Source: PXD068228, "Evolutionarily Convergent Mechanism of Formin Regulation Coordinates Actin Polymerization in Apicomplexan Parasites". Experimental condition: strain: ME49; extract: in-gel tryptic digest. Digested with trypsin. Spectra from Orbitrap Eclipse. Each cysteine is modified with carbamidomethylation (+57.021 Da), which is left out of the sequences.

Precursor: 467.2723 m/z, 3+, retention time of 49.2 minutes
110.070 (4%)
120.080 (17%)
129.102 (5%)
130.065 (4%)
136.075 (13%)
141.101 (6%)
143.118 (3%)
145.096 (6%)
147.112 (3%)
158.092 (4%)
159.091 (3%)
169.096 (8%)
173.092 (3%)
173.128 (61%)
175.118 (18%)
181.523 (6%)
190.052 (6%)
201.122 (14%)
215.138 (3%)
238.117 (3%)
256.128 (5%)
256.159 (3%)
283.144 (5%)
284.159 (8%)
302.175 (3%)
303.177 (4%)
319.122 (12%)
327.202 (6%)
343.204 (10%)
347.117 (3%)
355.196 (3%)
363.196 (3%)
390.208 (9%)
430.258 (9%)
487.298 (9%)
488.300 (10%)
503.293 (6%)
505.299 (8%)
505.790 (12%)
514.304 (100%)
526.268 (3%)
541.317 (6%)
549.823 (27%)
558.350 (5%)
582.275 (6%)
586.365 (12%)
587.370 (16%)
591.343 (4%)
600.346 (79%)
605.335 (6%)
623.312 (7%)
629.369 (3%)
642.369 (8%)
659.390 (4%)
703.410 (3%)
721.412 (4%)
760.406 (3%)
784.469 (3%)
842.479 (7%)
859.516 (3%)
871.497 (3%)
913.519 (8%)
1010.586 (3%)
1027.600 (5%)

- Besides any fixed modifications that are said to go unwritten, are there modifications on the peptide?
  No modifications to list.

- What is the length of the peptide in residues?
  14 amino acid residues.

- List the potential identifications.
  SLTAPASLTGGLRR
Estimated confidence: 99%

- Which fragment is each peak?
  141.101 → internal AP-CO
145.096 → internal TA-CO
158.092 → y1-NH3
169.096 → internal AP
173.092 → internal TA
173.128 → a2
175.118 → y1
201.122 → b2
215.138 → internal LT
238.117 → internal PAS-H2O
256.128 → internal PAS
284.159 → b3-H2O
302.175 → b3
355.196 → b4-H2O
430.258 → y8++
505.299 → y10-H2O++
505.790 → y10-NH3++
514.304 → y10++
541.317 → y5-NH3
549.823 → y11++
558.350 → y5
591.343 → y12-H2O++
600.346 → y12++
642.369 → y6-NH3
659.390 → y6
842.479 → y8-NH3
859.516 → y8
913.519 → y9-NH3
1010.586 → y10-NH3
1027.600 → y10

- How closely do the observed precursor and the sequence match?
  The calculated m/z equals 467.2720; accordingly, the error equals +0.5 ppm.